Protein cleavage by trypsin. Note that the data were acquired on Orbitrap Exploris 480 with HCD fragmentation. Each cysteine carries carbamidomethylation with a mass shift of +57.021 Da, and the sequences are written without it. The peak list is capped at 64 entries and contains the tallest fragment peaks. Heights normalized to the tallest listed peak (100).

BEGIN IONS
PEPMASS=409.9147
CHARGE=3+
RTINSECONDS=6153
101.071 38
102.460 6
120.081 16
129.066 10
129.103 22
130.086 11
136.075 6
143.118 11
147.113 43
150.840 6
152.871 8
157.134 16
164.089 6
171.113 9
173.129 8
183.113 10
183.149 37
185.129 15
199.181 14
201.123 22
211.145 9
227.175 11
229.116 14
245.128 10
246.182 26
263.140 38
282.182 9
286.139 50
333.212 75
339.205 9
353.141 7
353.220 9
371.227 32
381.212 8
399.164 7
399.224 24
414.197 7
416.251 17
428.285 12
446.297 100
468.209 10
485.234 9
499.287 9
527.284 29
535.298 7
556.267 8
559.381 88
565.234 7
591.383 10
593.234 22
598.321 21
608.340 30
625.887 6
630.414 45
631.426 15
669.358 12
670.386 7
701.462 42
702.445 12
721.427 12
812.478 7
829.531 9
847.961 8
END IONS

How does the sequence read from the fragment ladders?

A neutral mass of 1226.722 Da follows from the precursor at m/z 409.9147 with charge 3+.

y-ion series, C-terminus onward, starting at 19.018 (water plus a proton):
y1 147.113: +128.095 = K
y2 246.182: +99.069 = V
y3 333.212: +87.030 = S
y4 446.297: +113.085 = L/I
y5 559.381: +113.084 = L/I
y6 630.414: +71.033 = A
y7 701.462: +71.048 = A
From the last y ion up to MH+: 526.27 = a gap (residues unknown)

Here is the b series, read from the N-terminus and starting from a proton (1.007):
b2 229.116: +228.109 = a gap that may be D + L/I, or E + V, or M + P (this step gives no order)
b3 286.139: +57.023 = G
b4 399.224: +113.085 = L/I
b5 527.284: +128.060 = Q
b6 598.321: +71.037 = A
b7 669.358: +71.037 = A

Putting the steps together: [228.109 Da]GLQAALLSVK. This is not a full sequence. Each L may be isoleucine.

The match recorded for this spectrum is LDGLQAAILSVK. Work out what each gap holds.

The gap of 228.109 is LD, calculated 228.111.
Peptide mass: 1226.723 Da (calculated).

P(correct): 99%
Ions assigned:
101.07 Q immonium
129.10 y1-H2O
130.09 y1-NH3
143.12 int(GL-CO)
147.11 y1
157.13 int(AI-CO)
171.11 int(GL)
185.13 int(AI)
199.18 int(IL-CO)
201.12 a2
227.18 int(IL)
229.12 b2
246.18 y2
286.14 b3
333.21 y3
371.23 a4
381.21 b4-H2O
399.22 b4
414.20 int(DGLQ)
428.29 y4-H2O
446.30 y4
499.29 a5
527.28 b5
559.38 y5
598.32 b6
630.41 y6
669.36 b7
701.46 y7
812.48 y8-NH3